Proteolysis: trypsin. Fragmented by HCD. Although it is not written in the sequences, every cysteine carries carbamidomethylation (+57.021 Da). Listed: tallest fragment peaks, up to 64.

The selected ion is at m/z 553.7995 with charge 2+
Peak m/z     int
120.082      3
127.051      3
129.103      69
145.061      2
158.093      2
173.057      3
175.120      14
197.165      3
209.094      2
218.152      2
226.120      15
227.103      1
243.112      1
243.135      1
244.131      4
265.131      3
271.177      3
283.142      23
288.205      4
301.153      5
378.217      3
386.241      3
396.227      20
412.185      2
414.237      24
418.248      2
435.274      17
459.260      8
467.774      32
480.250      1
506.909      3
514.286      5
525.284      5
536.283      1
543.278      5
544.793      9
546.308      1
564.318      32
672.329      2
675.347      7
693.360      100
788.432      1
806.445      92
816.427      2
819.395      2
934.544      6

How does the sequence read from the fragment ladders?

The precursor at m/z 553.7995 with charge 2+ has a neutral mass of 1105.584 Da.

y ladder, starting at 19.018 for water plus a proton, read from the C-terminus:
y1 175.120: +156.102 = R
y2 288.205: +113.085 = L/I
y3 435.274: +147.069 = F
y4 564.318: +129.044 = E
y5 693.360: +129.042 = E
y6 806.445: +113.085 = L/I
y7 934.544: +128.099 = K
Difference between MH+ and the last y ion: 172.05 = a gap, perhaps D + G

b series | from N-terminus | start H+ (1.007):
b2 173.057: +172.050 = a gap, perhaps D + G
b3 301.153: +128.096 = K
b4 414.237: +113.084 = L/I
b5 543.278: +129.041 = E
b6 672.329: +129.051 = E
b7 819.395: +147.066 = F
What is left from the last b ion to MH+ less water: 269.19 = a gap, perhaps L/I + R

Result: <gap 172.050>KLEEFLR, incomplete where a mass is shown. L is written for L/I.

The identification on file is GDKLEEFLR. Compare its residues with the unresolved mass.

Gap 172.050 -> GD (172.048)
Its calculated mass is 1105.577 Da, and the precursor gives 1105.584.

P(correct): 0.99
Peak identities: 693.360: y5, 806.445: y6, 467.774: y7²⁺, 564.318: y4, 414.237: b4, 283.142: b3-H2O, 396.227: b4-H2O, 435.274: y3, 175.120: y1, 544.793: precursor-H2O²⁺, 459.260: y7-NH3²⁺, 675.347: y5-H2O, 934.544: y7, 301.153: b3, 525.284: y8²⁺, 543.278: b5, 244.131: int DK, 288.205: y2, 386.241: a4, 271.177: y2-NH3, 173.057: b2, 120.082: Imm-F, 418.248: y3-NH3, 672.329: b6, 158.093: y1-NH3, 145.061: a2, 819.395: b7, 546.308: y4-H2O, 788.432: y6-H2O, 243.135: int LE